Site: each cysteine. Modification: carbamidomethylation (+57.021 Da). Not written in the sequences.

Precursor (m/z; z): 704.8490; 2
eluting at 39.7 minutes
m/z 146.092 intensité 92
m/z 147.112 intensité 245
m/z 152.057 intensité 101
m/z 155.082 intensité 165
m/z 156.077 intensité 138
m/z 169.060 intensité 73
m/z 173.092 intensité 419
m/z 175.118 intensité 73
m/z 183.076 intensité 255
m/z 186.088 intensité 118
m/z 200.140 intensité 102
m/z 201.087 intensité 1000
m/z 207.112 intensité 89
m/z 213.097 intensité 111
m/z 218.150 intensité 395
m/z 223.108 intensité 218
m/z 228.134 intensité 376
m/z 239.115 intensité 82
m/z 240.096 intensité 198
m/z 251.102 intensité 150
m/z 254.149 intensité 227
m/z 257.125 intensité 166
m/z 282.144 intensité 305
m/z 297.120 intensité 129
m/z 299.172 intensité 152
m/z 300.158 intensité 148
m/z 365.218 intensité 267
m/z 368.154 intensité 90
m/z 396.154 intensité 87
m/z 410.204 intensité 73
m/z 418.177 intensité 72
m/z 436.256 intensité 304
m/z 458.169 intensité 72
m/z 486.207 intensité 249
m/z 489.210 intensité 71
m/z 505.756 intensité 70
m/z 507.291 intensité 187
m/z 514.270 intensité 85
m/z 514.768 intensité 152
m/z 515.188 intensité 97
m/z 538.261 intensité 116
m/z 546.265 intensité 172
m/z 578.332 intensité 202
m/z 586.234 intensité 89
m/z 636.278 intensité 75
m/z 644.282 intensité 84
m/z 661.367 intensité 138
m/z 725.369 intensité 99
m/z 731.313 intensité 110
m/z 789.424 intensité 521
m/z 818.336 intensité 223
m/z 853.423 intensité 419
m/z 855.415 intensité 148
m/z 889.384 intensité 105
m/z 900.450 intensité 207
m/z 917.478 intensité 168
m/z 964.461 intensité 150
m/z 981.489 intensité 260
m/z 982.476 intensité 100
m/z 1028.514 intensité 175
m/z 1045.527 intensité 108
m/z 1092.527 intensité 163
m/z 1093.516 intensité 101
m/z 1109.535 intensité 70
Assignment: EAVQQGAM[+15.9949]AAAFAK
Confidence in the match: very high
Mods: oxidation on M8
Precursor error: +1.3 ppm
Share of listed intensity explained: 60%
Cleavages seen: 11 of 13
Protein: RNA-binding transcription accessory protein (yhgF, Q1LP08)
Residues: 771-784
Protein's organism: Cupriavidus metallidurans
Identified fragments: 147.112 [y1], 218.150 [y2], 365.218 [y3], 436.256 [y4], 507.291 [y5], 578.332 [y6], 725.369 [y7], 853.423 [y9], 981.489 [y10], 1109.535 [y11], 201.087 [b2], 300.158 [b3], 200.140 [y2-H2O], 661.367 [y7-CH4SO], 789.424 [y9-CH4SO], 917.478 [y10-CH4SO], 964.461 [y10-NH3], 1092.527 [y11-NH3], 183.076 [b2-H2O], 282.144 [b3-H2O], 410.204 [b4-H2O], 538.261 [b5-H2O], 173.092 [a2], 186.088 [int. QG], 228.134 [int. VQ], 257.125 [int. QQ], 299.172 [int. AVQ]

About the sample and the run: Species sampled: Cupriavidus metallidurans CH34. Sample details: medium: Tris-buffered mineral salt medium with sodium gluconate. The peptides come from proteins digested with trypsin. Data were collected with HCD fragmentation on Orbitrap Exploris 480.